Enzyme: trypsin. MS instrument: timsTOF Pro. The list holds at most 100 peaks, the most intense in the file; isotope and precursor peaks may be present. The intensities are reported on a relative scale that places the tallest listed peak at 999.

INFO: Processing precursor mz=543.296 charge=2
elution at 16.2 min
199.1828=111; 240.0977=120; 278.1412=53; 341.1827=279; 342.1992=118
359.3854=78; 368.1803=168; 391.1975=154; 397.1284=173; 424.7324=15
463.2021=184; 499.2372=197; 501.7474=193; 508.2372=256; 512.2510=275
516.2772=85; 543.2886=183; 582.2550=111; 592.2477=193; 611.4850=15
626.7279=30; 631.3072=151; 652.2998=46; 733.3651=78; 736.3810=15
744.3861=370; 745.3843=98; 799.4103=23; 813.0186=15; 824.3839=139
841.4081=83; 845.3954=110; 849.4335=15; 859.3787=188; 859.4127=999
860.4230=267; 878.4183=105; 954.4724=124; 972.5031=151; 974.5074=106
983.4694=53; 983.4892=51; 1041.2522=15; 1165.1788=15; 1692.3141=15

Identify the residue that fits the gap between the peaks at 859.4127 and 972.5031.
A gap of 113.0904 fits leucine or isoleucine (L/I), residue mass 113.0841.

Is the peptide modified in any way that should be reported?
No, nothing to report.

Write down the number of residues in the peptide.
10 residues long.

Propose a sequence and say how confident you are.
#1 LIDLDGTPNK (prob. 99%)

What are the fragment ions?
| m/z | ion |
|---|---|
| 859.4127 | y8 |
| 744.3861 | y7 |
| 341.1827 | y3-NH3 |
| 860.4230 | y8 13C |
| 631.3072 | y6 |
| 972.5031 | y9 |
| 954.4724 | y9-H2O |
| 342.1992 | b3 |
| 199.1828 | a2 |
| 745.3843 | y7 13C |
| 516.2772 | y5 |
| 841.4081 | y8-H2O |

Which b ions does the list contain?
b3.